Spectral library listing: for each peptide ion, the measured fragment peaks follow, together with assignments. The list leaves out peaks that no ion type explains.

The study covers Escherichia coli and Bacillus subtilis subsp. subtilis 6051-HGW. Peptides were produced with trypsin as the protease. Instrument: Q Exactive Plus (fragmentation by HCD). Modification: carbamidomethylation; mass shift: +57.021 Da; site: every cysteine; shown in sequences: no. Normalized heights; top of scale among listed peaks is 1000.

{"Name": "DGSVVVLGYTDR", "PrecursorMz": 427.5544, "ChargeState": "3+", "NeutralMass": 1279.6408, "ms2": [
  {"mz": 136.08, "intensity": 343, "assignment": "Y immonium"},
  {"mz": 145.06, "intensity": 22, "assignment": "a2"},
  {"mz": 158.09, "intensity": 27, "assignment": "y1-NH3"},
  {"mz": 159.11, "intensity": 22, "assignment": "internal SV-CO"},
  {"mz": 171.11, "intensity": 25, "assignment": "internal LG"},
  {"mz": 171.15, "intensity": 80, "assignment": "internal VV-CO"},
  {"mz": 173.06, "intensity": 24, "assignment": "b2"},
  {"mz": 175.12, "intensity": 438, "assignment": "y1"},
  {"mz": 185.16, "intensity": 27, "assignment": "internal VL-CO"},
  {"mz": 187.11, "intensity": 42, "assignment": "internal SV"},
  {"mz": 193.10, "intensity": 138, "assignment": "internal GY-CO"},
  {"mz": 199.14, "intensity": 124, "assignment": "internal VV"},
  {"mz": 213.16, "intensity": 46, "assignment": "internal VL"},
  {"mz": 221.09, "intensity": 55, "assignment": "internal GY"},
  {"mz": 242.08, "intensity": 124, "assignment": "b3-H2O"},
  {"mz": 260.09, "intensity": 102, "assignment": "b3"},
  {"mz": 273.12, "intensity": 49, "assignment": "y2-NH3"},
  {"mz": 277.63, "intensity": 23, "assignment": "y4(2+)"},
  {"mz": 286.18, "intensity": 23, "assignment": "internal SVV"},
  {"mz": 290.15, "intensity": 71, "assignment": "y2"},
  {"mz": 297.14, "intensity": 28, "assignment": "y5-H2O(2+)"},
  {"mz": 331.16, "intensity": 52, "assignment": "a4"},
  {"mz": 341.15, "intensity": 375, "assignment": "b4-H2O"},
  {"mz": 343.20, "intensity": 23, "assignment": "internal GSVV"},
  {"mz": 359.16, "intensity": 232, "assignment": "b4"},
  {"mz": 374.17, "intensity": 57, "assignment": "y3-NH3"},
  {"mz": 391.19, "intensity": 265, "assignment": "y3"},
  {"mz": 430.23, "intensity": 52, "assignment": "a5"},
  {"mz": 440.21, "intensity": 163, "assignment": "b5-H2O"},
  {"mz": 458.23, "intensity": 274, "assignment": "b5"},
  {"mz": 539.28, "intensity": 71, "assignment": "b6-H2O"},
  {"mz": 554.26, "intensity": 210, "assignment": "y4"},
  {"mz": 557.29, "intensity": 70, "assignment": "b6"},
  {"mz": 593.27, "intensity": 48, "assignment": "y5-H2O"},
  {"mz": 611.28, "intensity": 1000, "assignment": "y5"},
  {"mz": 724.36, "intensity": 340, "assignment": "y6"}
]}
Certainty: 0.99

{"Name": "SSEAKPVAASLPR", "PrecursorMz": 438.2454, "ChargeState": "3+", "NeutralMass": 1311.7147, "ms2": [
  {"mz": 102.06, "intensity": 421, "assignment": "E immonium"},
  {"mz": 131.08, "intensity": 58, "assignment": "internal AS-CO"},
  {"mz": 147.08, "intensity": 569, "assignment": "a2"},
  {"mz": 157.06, "intensity": 138, "assignment": "b2-H2O"},
  {"mz": 159.08, "intensity": 48, "assignment": "internal AS"},
  {"mz": 169.13, "intensity": 177, "assignment": "internal PV-CO"},
  {"mz": 173.13, "intensity": 99, "assignment": "internal SL-CO"},
  {"mz": 175.07, "intensity": 383, "assignment": "b2"},
  {"mz": 175.12, "intensity": 368, "assignment": "y1"},
  {"mz": 197.13, "intensity": 112, "assignment": "internal PV"},
  {"mz": 200.14, "intensity": 276, "assignment": "internal AK"},
  {"mz": 201.12, "intensity": 108, "assignment": "internal SL"},
  {"mz": 255.14, "intensity": 266, "assignment": "y2-NH3"},
  {"mz": 268.17, "intensity": 137, "assignment": "internal PVA"},
  {"mz": 272.17, "intensity": 592, "assignment": "y2"},
  {"mz": 286.10, "intensity": 68, "assignment": "b3-H2O"},
  {"mz": 304.12, "intensity": 41, "assignment": "b3"},
  {"mz": 325.22, "intensity": 54, "assignment": "internal KPV"},
  {"mz": 375.15, "intensity": 118, "assignment": "b4"},
  {"mz": 385.26, "intensity": 177, "assignment": "y3"},
  {"mz": 396.26, "intensity": 68, "assignment": "internal AKPV"},
  {"mz": 405.74, "intensity": 133, "assignment": "y8(2+)"},
  {"mz": 472.29, "intensity": 840, "assignment": "y4"},
  {"mz": 525.31, "intensity": 56, "assignment": "y5-H2O"},
  {"mz": 543.33, "intensity": 643, "assignment": "y5"},
  {"mz": 560.83, "intensity": 65, "assignment": "y11-H2O(2+)"},
  {"mz": 569.83, "intensity": 123, "assignment": "y11(2+)"},
  {"mz": 613.35, "intensity": 52, "assignment": "y12(2+)"},
  {"mz": 614.36, "intensity": 490, "assignment": "y6"},
  {"mz": 699.37, "intensity": 42, "assignment": "b7"},
  {"mz": 713.43, "intensity": 122, "assignment": "y7"},
  {"mz": 770.40, "intensity": 148, "assignment": "b8"},
  {"mz": 792.47, "intensity": 41, "assignment": "y8-H2O"},
  {"mz": 810.48, "intensity": 1000, "assignment": "y8"}
]}
Certainty: 0.99

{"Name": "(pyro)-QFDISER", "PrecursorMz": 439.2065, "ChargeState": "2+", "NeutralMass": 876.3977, "ms2": [
  {"mz": 84.04, "intensity": 110, "assignment": "a1"},
  {"mz": 86.10, "intensity": 1000, "assignment": "L/I immonium"},
  {"mz": 120.08, "intensity": 110, "assignment": "F immonium"},
  {"mz": 175.12, "intensity": 158, "assignment": "y1"},
  {"mz": 201.12, "intensity": 169, "assignment": "internal IS"},
  {"mz": 231.11, "intensity": 345, "assignment": "a2"},
  {"mz": 259.11, "intensity": 117, "assignment": "b2"},
  {"mz": 304.16, "intensity": 97, "assignment": "y2"},
  {"mz": 391.19, "intensity": 956, "assignment": "y3"},
  {"mz": 504.28, "intensity": 84, "assignment": "y4"}
]}
Certainty: 0.99

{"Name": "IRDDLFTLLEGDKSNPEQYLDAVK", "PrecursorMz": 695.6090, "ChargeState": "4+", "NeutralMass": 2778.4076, "ms2": [
  {"mz": 215.14, "intensity": 165, "assignment": "internal TL"},
  {"mz": 227.10, "intensity": 129, "assignment": "internal PE"},
  {"mz": 229.12, "intensity": 89, "assignment": "internal DL"},
  {"mz": 243.13, "intensity": 125, "assignment": "internal LE"},
  {"mz": 317.22, "intensity": 106, "assignment": "y3"},
  {"mz": 392.18, "intensity": 95, "assignment": "internal YLD"},
  {"mz": 422.22, "intensity": 156, "assignment": "b7-H2O(2+)"},
  {"mz": 431.23, "intensity": 177, "assignment": "b7(2+)"},
  {"mz": 432.24, "intensity": 122, "assignment": "y4"},
  {"mz": 463.22, "intensity": 81, "assignment": "internal YLDA"},
  {"mz": 478.76, "intensity": 134, "assignment": "b8-H2O(2+)"},
  {"mz": 487.76, "intensity": 118, "assignment": "b8(2+)"},
  {"mz": 500.25, "intensity": 143, "assignment": "b4"},
  {"mz": 531.78, "intensity": 82, "assignment": "y9(2+)"},
  {"mz": 532.28, "intensity": 95, "assignment": "y9(2+)+i"},
  {"mz": 545.33, "intensity": 165, "assignment": "y5"},
  {"mz": 613.33, "intensity": 366, "assignment": "b5"},
  {"mz": 708.39, "intensity": 535, "assignment": "y6"},
  {"mz": 732.41, "intensity": 90, "assignment": "a6"},
  {"mz": 760.40, "intensity": 527, "assignment": "b6"},
  {"mz": 773.88, "intensity": 87, "assignment": "y14-NH3(2+)"},
  {"mz": 782.39, "intensity": 393, "assignment": "y14(2+)"},
  {"mz": 818.44, "intensity": 142, "assignment": "y7-H2O"},
  {"mz": 819.43, "intensity": 156, "assignment": "y7-NH3"},
  {"mz": 833.46, "intensity": 115, "assignment": "a7"},
  {"mz": 836.45, "intensity": 545, "assignment": "y7"},
  {"mz": 837.91, "intensity": 142, "assignment": "y15-H2O(2+)"},
  {"mz": 838.40, "intensity": 172, "assignment": "y15-NH3(2+)"},
  {"mz": 843.44, "intensity": 850, "assignment": "b7-H2O"},
  {"mz": 846.90, "intensity": 562, "assignment": "y15(2+)"},
  {"mz": 859.44, "intensity": 370, "assignment": "b15(2+)"},
  {"mz": 861.45, "intensity": 790, "assignment": "b7"},
  {"mz": 903.45, "intensity": 327, "assignment": "y16(2+)"},
  {"mz": 946.53, "intensity": 87, "assignment": "a8"},
  {"mz": 974.53, "intensity": 1000, "assignment": "b8"},
  {"mz": 1001.52, "intensity": 122, "assignment": "y18-H2O(2+)"},
  {"mz": 1062.55, "intensity": 593, "assignment": "y9"},
  {"mz": 1087.62, "intensity": 166, "assignment": "b9"},
  {"mz": 1263.62, "intensity": 128, "assignment": "y11"}
]}
Certainty: 0.99